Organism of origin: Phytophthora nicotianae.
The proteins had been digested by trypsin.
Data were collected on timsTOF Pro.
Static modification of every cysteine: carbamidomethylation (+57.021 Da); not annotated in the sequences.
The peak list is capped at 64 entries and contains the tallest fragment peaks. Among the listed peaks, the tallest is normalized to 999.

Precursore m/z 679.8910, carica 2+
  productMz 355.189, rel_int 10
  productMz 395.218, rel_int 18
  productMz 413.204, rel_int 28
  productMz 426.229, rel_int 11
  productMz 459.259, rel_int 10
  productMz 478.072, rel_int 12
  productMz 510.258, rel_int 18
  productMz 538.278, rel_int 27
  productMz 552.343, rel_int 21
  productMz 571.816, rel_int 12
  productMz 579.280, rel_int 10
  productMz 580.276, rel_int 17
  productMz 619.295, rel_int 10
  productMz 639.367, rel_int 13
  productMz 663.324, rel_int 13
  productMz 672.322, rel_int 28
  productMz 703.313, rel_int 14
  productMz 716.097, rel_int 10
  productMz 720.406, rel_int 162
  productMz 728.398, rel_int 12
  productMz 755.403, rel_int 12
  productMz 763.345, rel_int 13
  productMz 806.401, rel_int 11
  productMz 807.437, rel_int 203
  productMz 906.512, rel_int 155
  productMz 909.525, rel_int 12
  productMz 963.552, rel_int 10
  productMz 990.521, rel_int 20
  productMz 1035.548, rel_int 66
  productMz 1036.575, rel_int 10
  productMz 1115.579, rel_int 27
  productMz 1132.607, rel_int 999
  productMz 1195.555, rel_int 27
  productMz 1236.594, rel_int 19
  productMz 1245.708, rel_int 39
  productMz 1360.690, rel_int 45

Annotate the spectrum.
395.218 y7-H2O^2; 413.204 internal-PEVS; 510.258 y4; 552.343 b5; 639.367 b6; 720.406 y6; 807.437 y7; 906.512 y8; 1035.548 y9; 1115.579 y10-NH3; 1132.607 y10; 1245.708 y11

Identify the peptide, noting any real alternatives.
LLPEVSPLSTFR [confident, 99%]

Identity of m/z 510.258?
m/z 510.258 is assigned as y4, that is, the last 4 residues (STFR), charge 1+.

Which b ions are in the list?
b5 and b6.

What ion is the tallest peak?
The peak at m/z 1132.607 is assigned to y10, which represents the last 10 residues (PEVSPLSTFR), charge 1+.